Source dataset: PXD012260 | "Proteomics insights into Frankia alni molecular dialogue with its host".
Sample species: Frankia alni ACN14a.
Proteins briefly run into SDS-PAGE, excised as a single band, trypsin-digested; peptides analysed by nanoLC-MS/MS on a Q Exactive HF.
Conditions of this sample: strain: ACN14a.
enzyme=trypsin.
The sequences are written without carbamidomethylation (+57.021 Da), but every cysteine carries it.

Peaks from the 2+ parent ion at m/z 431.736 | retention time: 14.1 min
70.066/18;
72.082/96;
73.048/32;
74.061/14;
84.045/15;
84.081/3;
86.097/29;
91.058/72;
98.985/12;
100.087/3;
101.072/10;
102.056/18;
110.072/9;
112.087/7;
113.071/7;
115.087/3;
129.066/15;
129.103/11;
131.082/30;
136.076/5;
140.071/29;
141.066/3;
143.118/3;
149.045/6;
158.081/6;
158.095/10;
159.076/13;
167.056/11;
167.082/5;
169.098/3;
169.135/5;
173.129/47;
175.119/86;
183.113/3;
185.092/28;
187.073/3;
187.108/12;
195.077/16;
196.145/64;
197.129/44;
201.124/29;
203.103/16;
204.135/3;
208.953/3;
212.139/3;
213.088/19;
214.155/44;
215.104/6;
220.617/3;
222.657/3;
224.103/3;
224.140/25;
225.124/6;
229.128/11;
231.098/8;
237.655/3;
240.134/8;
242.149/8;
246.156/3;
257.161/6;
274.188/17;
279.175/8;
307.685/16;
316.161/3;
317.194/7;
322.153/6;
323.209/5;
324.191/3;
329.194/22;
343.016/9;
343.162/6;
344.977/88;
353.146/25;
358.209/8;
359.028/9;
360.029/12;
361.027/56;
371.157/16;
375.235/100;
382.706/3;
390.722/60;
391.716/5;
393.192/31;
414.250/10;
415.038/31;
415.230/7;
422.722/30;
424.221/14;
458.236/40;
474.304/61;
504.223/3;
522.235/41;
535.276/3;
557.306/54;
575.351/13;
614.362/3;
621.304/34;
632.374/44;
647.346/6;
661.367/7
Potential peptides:
  ETGTVTVR (very high, 99%)
Modified residues: none
Monoisotopic mass: 861.4556 Da
Bond coverage: 6 of 7
Observed mass: 861.457 Da
Stretches of unproven order: E1-T2
Peak annotations:
Imm-V 72.082
Imm-T 74.061
Imm-E-18 84.045
a1 102.056
Imm-R-17 112.087
y1-17 158.095
y1 175.119
a2 203.103
b2-18 213.088
b2 231.098
y4^2 237.655
y2-17 257.161
y2 274.188
y5-18^2 279.175
y6-18^2 307.685
y3-17 358.209
b4-18 371.157
y3 375.235
y4 474.304
y5 575.351
y6-18 614.362
y6 632.374